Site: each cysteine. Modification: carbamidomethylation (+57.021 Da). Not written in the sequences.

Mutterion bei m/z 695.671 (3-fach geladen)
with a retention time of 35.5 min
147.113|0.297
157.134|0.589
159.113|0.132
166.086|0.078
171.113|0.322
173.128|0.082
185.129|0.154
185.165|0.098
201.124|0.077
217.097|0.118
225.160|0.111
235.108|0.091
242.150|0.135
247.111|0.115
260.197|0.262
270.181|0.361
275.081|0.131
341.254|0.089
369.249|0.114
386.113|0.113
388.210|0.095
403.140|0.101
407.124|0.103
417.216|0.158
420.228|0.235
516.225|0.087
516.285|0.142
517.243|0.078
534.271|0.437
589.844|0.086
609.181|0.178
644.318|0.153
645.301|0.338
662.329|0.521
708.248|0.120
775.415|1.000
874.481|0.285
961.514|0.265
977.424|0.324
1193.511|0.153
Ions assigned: y6 775.415, y5 662.329, y4 534.271, b3 270.181, y5-NH3 645.301, b10 977.424, b2 171.113, y1 147.113, y7 874.481, y8 961.514, y2 260.197, y3 420.228, int(AVVM[+15.9949]) 417.216, b12-H2O 1193.511, b5 516.285, int(LQ) 242.150, int(NC) 275.081, int(FS-H2O) 217.097, int(VM[+15.9949]) 247.111, b4 369.249, int(M[+15.9949]GSD) 407.124, int(QNC) 403.140, y6²⁺ 388.210, int(FS) 235.108, a4 341.254, int(LQNC) 516.225, y4-NH3 517.243
Proposed sequence: VAVVM[+15.9949]GSDSDFSVLQNCIK (prob. 99%)
Modifications: oxidation on M5
Theoretical neutral mass: 2083.9918 Da
Share of listed intensity explained: 76%
Protein match: N5-carboxyaminoimidazole ribonucleotide mutase (purE, A3DEV3)
Measured neutral mass: 2083.991 Da
Order not shown by the fragments: V1-A2, G6-D10

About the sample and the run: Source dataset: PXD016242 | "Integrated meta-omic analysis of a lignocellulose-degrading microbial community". Sample details: organism: SEM1b microbial consortium (Ruminiclostridium thermocellum, Coprothermobacter proteolyticus, Methanothermobacter thermautotrophicus and others); material: cells from culture; medium: spruce cellulose medium; time: 13 h. The protein sample was treated with trypsin for digestion. Mass spectrometer: Q Exactive. Fragmentation method: HCD.